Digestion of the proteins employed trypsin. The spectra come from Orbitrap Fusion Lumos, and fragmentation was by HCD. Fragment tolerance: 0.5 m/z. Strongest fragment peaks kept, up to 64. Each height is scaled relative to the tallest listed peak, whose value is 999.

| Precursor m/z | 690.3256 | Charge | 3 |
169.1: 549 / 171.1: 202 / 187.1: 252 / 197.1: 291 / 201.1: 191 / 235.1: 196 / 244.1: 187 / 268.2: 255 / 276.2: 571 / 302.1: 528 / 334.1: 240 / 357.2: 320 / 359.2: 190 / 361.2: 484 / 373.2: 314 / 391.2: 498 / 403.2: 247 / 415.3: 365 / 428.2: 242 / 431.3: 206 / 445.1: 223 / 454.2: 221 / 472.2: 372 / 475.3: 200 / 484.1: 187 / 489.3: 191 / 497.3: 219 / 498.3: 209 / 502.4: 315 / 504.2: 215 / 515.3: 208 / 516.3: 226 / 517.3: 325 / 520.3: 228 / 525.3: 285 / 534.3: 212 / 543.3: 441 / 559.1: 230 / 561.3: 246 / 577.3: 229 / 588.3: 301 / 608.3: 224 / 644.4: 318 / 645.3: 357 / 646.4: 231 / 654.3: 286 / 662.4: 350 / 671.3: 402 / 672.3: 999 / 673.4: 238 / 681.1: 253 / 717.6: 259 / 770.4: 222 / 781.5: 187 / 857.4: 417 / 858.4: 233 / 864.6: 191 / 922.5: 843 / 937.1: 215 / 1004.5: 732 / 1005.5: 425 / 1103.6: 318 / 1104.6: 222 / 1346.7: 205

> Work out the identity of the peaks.
276.2 [y2], 534.3 [y4], 671.3 [y5], 770.4 [y6], 857.4 [y7], 1004.5 [y8], 1103.6 [y9], 1346.7 [y11], 937.1 [y15^2], 197.1 [b2], 268.2 [b3], 431.3 [b4], 484.1 [b8^2], 516.3 [y4-H2O], 654.3 [y5-NH3], 169.1 [a2], 403.2 [a4], 858.4 [y7 M+1], 1005.5 [y8 M+1], 1104.6 [y9 M+1]

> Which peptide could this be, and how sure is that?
{"PVAYYENEVFSVHEETR": "99%"}

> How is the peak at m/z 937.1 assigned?
You are looking at y15^2 at m/z 937.1, which corresponds to the last 15 residues (AYYENEVFSVHEETR), charge 2+.

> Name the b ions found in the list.
b2, b3, b4 and b8.